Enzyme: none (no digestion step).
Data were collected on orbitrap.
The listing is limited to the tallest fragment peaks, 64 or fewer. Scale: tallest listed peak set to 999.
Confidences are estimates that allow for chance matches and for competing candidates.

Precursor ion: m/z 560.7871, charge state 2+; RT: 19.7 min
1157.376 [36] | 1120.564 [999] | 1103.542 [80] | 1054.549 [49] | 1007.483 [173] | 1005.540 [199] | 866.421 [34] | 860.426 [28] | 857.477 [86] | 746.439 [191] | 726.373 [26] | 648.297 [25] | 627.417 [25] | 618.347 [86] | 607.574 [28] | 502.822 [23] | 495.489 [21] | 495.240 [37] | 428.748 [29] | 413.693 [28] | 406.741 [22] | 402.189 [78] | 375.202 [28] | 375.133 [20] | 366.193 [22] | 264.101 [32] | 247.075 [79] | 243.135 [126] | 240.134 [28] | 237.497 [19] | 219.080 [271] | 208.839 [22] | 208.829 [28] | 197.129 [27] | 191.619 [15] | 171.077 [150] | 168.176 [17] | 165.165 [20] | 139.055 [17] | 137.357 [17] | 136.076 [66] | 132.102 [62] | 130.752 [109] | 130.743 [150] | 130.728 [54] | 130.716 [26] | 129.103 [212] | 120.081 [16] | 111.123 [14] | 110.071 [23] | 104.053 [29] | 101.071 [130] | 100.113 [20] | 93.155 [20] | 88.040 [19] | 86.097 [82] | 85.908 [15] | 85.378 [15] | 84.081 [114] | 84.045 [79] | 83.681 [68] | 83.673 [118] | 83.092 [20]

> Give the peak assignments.
y1 +L at 132.102 | y5 at 618.347 | y6 +K at 746.439 | y8 +MQ at 1005.540 | b2 +DM at 247.075 | b3 +Q at 375.133 | b7 at 860.426 | b8^2+ +E at 495.240 | y2-H2O at 243.135 | y7-NH3 at 857.477 | y7-H2O^2+ at 428.748 | a1 at 88.040 | a2 at 219.080 | prec at 1120.564 | immonium E-H2O at 84.045 | immonium K-NH3 at 84.081 | immonium L/I at 86.097 | immonium Q at 101.071 | immonium M at 104.053

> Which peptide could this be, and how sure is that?
DMQKKTQEL
Confidence: 99%

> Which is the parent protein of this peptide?
Dedicator of cytokinesis protein 7 (DOCK7, Q96N67), residues 1999 to 2007.

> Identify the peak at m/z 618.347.
At m/z 618.347: y5, corresponding to the last 5 residues (KTQEL), charge 1+.

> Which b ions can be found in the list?
b2, b3, b7 and b8.